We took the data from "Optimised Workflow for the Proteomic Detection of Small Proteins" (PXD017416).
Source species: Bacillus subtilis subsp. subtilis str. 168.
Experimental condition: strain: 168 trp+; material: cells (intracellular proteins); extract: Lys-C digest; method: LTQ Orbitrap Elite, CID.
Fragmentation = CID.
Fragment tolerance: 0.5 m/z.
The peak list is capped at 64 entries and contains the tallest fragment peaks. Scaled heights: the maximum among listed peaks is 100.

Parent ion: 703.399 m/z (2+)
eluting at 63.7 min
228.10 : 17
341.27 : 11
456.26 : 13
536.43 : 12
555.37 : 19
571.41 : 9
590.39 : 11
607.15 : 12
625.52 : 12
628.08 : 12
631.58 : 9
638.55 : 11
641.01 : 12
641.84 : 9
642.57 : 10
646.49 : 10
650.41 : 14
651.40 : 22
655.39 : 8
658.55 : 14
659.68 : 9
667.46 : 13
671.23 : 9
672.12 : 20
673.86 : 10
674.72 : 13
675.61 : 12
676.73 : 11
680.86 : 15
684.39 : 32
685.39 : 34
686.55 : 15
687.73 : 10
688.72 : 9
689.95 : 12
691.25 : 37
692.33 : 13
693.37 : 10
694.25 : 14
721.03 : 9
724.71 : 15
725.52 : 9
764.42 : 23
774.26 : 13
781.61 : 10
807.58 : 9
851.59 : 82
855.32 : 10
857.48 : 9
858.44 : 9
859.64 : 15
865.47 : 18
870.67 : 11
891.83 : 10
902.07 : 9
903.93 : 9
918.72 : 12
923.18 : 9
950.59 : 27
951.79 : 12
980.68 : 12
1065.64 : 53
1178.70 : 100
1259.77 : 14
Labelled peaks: 536.43 y4; 651.40 y5 +D; 764.42 y6 +L; 851.59 y7 +S; 950.59 y8 +V; 1065.64 y9 +D; 1178.70 y10 +L; 646.49 y11++ +I; 228.10 b2 +NI; 341.27 b3 +L; 456.26 b4 +D; 555.37 b5 +V; 1259.77 b11; 951.79 y8 iso1
Likeliest peptide: NILDVSLDYLLK (prob. 0.99)
Modifications: none
Formula: C65H108N14O20
Bond coverage: 9 of 11
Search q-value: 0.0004
Taxon: Bacillus subtilis
Termini: one end was not made by the enzyme